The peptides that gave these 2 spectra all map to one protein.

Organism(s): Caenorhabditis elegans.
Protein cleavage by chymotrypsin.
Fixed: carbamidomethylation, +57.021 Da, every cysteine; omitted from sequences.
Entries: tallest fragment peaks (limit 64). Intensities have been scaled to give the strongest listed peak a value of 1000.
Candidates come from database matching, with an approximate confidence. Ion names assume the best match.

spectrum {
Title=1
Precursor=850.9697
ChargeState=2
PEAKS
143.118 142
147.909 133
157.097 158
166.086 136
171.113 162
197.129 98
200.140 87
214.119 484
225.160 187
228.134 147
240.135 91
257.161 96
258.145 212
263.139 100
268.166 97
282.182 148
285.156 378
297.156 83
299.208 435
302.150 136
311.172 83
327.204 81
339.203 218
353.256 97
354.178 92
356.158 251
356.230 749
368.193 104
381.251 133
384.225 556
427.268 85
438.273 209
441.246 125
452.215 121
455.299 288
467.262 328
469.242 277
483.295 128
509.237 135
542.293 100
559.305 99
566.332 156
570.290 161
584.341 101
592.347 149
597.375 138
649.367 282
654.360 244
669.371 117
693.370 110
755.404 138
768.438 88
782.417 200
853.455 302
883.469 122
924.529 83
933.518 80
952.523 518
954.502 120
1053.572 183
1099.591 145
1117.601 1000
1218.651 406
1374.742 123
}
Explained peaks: 166.086 [y1], 592.347 [y6], 649.367 [y7], 933.518 [y10], 467.262 [y10 2+], 1117.601 [y12], 559.305 [y12 2+], 1218.651 [y13], 1374.742 [y15], 157.097 [b2], 214.119 [b3], 327.204 [b4], 384.225 [b5], 483.295 [b6], 584.341 [b7], 1099.591 [y12-H2O], 566.332 [b7-H2O], 299.208 [a4], 356.230 [a5], 455.299 [a6], 228.134 [int. GGL], 240.135 [int. GVT-H2O], 257.161 [int. KGA], 258.145 [int. GVT], 285.156 [int. GNI], 356.158 [int. PSGN], 469.242 [int. PSGNI]
Peptide: VGGLGVTPSGNIGKGAAVF, probability 0.99

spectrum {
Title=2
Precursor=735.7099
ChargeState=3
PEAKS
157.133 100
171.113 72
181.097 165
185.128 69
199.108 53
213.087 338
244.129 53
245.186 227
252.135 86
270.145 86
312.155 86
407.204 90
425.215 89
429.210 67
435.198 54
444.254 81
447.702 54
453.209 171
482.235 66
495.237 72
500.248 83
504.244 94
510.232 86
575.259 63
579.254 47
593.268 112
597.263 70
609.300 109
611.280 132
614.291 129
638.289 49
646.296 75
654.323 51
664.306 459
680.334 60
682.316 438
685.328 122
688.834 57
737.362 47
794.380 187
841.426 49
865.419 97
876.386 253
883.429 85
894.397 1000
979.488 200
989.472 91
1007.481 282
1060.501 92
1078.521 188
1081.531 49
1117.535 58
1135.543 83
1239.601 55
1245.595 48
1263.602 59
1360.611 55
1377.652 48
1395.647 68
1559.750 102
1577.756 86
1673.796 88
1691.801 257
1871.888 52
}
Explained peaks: 245.186 [y2], 453.209 [b4], 510.232 [b5], 611.280 [b6], 682.316 [b7], 894.397 [b9], 447.702 [b9 2+], 1007.481 [b10], 504.244 [b10 2+], 1078.521 [b11], 1135.543 [b12], 1263.602 [b13], 1577.756 [b16], 1691.801 [b17], 435.198 [b4-H2O], 593.268 [b6-H2O], 664.306 [b7-H2O], 876.386 [b9-H2O], 989.472 [b10-H2O], 495.237 [b10-H2O 2+], 1060.501 [b11-H2O], 1117.535 [b12-H2O], 1245.595 [b13-H2O], 1360.611 [b14-H2O], 1559.750 [b16-H2O], 1673.796 [b17-H2O], 1871.888 [b19-H2O], 425.215 [a4], 482.235 [a5], 654.323 [a7], 979.488 [a10], 157.133 [int. IA-CO], 171.113 [int. PT-CO], 181.097 [int. PT-H2O], 185.128 [int. IA], 199.108 [int. PT], 213.087 [int. PD], 244.129 [int. DK], 252.135 [int. TAP-H2O], 270.145 [int. TAP], 429.210 [int. GQDK]
Peptide: ESVHGTAPDIAGQDKANPTALL, probability 0.99

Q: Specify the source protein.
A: Probable isocitrate dehydrogenase [NAD] subunit alpha, mitochondrial (idha-1, Q93714).

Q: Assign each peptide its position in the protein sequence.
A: VGGLGVTPSGNIGKGAAVF (260-278), ESVHGTAPDIAGQDKANPTALL (279-300).

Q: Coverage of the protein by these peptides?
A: The coverage comes to 41 of 358 residues, or 11%.